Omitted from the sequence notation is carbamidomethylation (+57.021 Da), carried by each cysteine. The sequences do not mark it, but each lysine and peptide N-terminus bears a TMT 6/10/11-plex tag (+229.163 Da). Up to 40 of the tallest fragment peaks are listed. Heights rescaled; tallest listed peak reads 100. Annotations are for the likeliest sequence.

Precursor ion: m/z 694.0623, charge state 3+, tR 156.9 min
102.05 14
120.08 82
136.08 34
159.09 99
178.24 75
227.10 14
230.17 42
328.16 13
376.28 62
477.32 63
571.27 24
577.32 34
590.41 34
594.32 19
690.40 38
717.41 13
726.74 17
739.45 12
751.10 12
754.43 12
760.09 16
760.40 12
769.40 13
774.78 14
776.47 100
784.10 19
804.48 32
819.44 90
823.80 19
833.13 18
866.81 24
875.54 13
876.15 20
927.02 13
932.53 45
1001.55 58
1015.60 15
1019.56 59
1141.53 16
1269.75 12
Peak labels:
| m/z | ion |
|---|---|
| 376.28 | y1 +K |
| 477.32 | y2 +T |
| 590.41 | y3 +I |
| 776.47 | y5 +GE |
| 875.54 | y6 +V |
| 577.32 | b3 +AFE |
| 690.40 | b4 +L |
| 819.44 | b5 +E |
| 932.53 | b6 +L |
| 1019.56 | b7 +S |
| 1001.55 | b7-H2O |
| 102.05 | imm. E |
| 120.08 | imm. F |
| 159.09 | imm. W |
| 230.17 | whole tag |
Interpretation: AFELELSWVGEITK
Conf.: confident, 99%
Mods: only the fixed ones; Formula: C92[13C]8H156N18[15N]2O27; Monoisotopic mass: 2079.1658 Da; Precursor error: -0.3 ppm; Bonds covered: 10 of 13; From protein: Proteasome subunit alpha type (PSMA3, A0A337SD26); Measured neutral mass: 2079.165 Da

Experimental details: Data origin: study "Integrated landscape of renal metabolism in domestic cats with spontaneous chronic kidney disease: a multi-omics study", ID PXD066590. organism=Felis catus. Recorded for this sample: material: kidney medulla. Enzymatic digestion was performed using trypsin. Instrument: Orbitrap Fusion Lumos.